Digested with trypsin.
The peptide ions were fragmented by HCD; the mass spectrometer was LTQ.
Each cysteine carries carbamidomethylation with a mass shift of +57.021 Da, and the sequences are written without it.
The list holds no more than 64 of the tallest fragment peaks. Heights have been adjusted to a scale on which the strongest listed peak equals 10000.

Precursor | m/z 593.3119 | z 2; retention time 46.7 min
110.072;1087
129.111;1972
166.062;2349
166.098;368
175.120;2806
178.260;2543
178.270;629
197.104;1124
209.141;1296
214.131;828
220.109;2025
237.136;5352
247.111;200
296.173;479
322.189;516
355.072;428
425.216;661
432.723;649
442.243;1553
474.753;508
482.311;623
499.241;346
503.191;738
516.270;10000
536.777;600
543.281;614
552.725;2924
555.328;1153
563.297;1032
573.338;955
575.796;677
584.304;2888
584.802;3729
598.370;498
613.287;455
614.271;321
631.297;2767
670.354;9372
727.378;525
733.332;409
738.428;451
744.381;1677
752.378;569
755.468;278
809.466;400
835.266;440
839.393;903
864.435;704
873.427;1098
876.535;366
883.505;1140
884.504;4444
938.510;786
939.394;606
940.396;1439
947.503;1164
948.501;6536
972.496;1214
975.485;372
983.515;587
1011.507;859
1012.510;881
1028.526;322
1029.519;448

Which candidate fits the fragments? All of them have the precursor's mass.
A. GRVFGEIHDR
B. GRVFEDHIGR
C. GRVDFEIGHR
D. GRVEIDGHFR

Choice D, GRVEIDGHFR. Ion types: b and y; matched: 5 for A, 5 for B, 5 for C and 15 for D.

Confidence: 99%
Annotated peaks:
516.270 y4
670.354 b6
584.802 prec-NH3^2
584.304 prec-H2O^2
175.120 y1
631.297 y5
744.381 y6
442.243 b4
972.496 y8
555.328 b5
197.104 b2-NH3
873.427 y7
110.072 imm. H
1012.510 b9+i
1011.507 b9
214.131 b2
864.435 b8
425.216 b4-NH3
432.723 b8^2
983.515 a9
727.378 b7
322.189 y2
296.173 b3-NH3
613.287 y5-H2O
499.241 y4-NH3
614.271 y5-NH3